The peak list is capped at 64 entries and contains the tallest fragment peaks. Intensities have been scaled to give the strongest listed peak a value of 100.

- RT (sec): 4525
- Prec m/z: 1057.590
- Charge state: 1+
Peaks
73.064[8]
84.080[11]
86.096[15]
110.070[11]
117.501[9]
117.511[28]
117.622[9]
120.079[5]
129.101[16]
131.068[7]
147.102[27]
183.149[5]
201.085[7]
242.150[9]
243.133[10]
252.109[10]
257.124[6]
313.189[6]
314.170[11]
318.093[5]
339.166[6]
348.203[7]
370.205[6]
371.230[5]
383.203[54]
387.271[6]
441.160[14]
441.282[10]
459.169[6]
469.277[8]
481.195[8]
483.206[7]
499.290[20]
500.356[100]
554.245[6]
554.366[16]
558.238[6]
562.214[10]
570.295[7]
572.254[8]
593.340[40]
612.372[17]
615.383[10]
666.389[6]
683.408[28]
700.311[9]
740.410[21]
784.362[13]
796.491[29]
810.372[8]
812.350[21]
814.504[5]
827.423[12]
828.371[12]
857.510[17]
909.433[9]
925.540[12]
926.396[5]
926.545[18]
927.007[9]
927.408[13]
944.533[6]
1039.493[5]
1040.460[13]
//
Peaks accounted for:
86.096: immonium L/I
201.085: b2
314.170: b3
387.271: y3
500.356: y4
558.238: b5
615.383: y5
827.423: b7
857.510: y7
Ranking:
  AEIEDIRVL (prob. 99%)
Share of listed intensity explained: 21%
Protein's organism: Homo sapiens
Likely interfering peptide: EEAELQQVL, charge 1, m/z 1058.54; its peaks: b4 459.169, b5 572.254, b6 700.311, b7 828.371

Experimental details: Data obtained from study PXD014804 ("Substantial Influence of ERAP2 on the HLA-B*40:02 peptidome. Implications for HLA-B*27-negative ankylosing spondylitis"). The biological source of the sample is Homo sapiens. Sample conditions: strain: HMy2.C1R transfected with HLA-B*40:02; material: B lymphoblastoid cells; extract: HLA class I-bound peptides (W6/32 immunoaffinity, acid elution). Note that the peptides were measured with no protease digestion. MS2 spectra: HCD, acquired on Q Exactive.